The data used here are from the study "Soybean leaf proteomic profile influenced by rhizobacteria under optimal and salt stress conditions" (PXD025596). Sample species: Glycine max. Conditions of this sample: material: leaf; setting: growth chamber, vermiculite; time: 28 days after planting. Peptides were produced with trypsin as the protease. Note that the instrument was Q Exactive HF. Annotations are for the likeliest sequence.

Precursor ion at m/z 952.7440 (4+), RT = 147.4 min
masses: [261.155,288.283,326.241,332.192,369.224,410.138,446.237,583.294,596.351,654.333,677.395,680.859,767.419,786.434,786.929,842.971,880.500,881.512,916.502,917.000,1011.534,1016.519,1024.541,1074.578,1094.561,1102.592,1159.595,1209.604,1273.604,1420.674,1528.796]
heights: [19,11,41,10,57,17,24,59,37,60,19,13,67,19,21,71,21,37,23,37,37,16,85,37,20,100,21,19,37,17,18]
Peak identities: y3 261.155, b3 326.241, y4 332.192, FDM(+15.99) internal 410.138, y5 446.237, y6 583.294, y7 654.333, b6 677.395, y8 767.419, b14²⁺ 786.434, b14²⁺+i 786.929, b15²⁺ 842.971, y9 880.500, b16²⁺ 916.502, b16²⁺+i 917.000, y10 1011.534, b18²⁺ 1024.541, b20²⁺ 1102.592, b31³⁺ 1159.595, y12-CH4SO 1209.604, y12 1273.604, y13 1420.674
Sequence: VIIVDHVLRPEGNELFTDVGIAFDM(+15.99)MLLAHNAGGK
Match confidence: moderate
Next best: VIIVDHVLRPEGNELFTDVGIAFDMM(+15.99)LLAHNAGGK - very low
The site of the modification is ambiguous.